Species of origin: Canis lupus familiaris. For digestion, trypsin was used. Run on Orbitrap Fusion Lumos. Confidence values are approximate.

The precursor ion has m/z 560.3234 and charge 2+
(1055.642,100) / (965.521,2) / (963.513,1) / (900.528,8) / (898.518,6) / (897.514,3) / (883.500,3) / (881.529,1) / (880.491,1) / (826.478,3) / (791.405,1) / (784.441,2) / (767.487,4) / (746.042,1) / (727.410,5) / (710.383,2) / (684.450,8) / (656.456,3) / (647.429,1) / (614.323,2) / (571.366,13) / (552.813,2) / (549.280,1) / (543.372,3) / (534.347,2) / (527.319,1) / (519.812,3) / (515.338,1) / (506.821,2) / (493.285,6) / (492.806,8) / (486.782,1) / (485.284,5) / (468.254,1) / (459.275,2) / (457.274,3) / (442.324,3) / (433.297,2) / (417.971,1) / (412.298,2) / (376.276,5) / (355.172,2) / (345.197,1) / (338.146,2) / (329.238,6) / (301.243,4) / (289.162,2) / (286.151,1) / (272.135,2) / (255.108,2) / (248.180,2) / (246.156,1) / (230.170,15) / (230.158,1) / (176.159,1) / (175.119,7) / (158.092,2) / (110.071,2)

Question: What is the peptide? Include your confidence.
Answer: (tmt)-VLELM(ox)NR
Confidence: high

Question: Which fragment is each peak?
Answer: 158.09: y1-NH3, 175.12: y1, 230.17: intact tag, 272.14: y2-NH3, 289.16: y2, 301.24: a1, 329.24: b1, 442.32: b2, 485.28: y4-CH4SO, 543.37: a3, 549.28: y4, 571.37: b3, 614.32: y5-CH4SO, 656.46: a4, 684.45: b4, 727.41: y6-CH4SO, 767.49: b5-CH4SO, 791.41: y6, 881.53: b6-CH4SO

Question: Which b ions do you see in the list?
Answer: b1, b2, b3 and b4.

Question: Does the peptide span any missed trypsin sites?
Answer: The peptide contains none.

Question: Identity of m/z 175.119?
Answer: m/z 175.119 represents y1, namely the last residue (R), charge 1+.